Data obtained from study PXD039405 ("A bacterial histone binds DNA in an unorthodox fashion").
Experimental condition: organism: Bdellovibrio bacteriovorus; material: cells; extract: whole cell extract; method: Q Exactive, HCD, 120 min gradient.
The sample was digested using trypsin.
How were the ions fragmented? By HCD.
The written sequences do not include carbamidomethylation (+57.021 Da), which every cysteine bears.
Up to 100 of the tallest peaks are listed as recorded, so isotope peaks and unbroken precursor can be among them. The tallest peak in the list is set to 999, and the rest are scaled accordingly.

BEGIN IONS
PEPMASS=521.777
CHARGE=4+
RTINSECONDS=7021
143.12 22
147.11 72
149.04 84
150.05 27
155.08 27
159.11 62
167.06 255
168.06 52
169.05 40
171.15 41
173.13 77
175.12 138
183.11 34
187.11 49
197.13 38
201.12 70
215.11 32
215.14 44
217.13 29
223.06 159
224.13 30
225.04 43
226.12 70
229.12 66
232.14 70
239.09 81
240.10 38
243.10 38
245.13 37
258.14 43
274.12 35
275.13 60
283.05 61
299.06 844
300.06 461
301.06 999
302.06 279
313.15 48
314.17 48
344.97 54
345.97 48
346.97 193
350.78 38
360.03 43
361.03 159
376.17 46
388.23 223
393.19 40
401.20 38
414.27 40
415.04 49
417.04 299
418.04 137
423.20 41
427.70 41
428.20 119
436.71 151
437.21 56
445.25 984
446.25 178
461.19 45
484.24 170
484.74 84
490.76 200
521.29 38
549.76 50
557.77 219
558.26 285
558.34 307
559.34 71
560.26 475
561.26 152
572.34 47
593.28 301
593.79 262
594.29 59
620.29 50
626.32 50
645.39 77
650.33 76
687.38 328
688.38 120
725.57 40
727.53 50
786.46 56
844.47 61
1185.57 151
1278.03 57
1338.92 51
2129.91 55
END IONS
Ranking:
1) HHGEVPQSLEALVELGGVGR (near certain)
Bond coverage: 13 of 19
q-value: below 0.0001
Measured neutral mass: 2083.079 Da
Residues whose order the peaks leave open: G3-E4, P6-Q7, L9-E10, L12-V13, G17-V18
Fragment annotation:
ion	m/z
y5	445.25
b5	560.26
y7	687.38
y6	558.34
b11^2	593.28
b11^2+i	593.79
y4	388.23
b10^2	557.77
y5+i	446.25
b9-18^2	484.24
b5+i	561.26
b11	1185.57
b8^2	436.71
y1	175.12
y7+i	688.38
b9-18^2+i	484.74
y2	232.14
b2	275.13
b11^2+2i	594.29
b8^2+i	437.21
LEA internal	314.17
PQS internal	313.15
b4	461.19
b8-18^2	427.70
b7^2	393.19
y2-17	215.11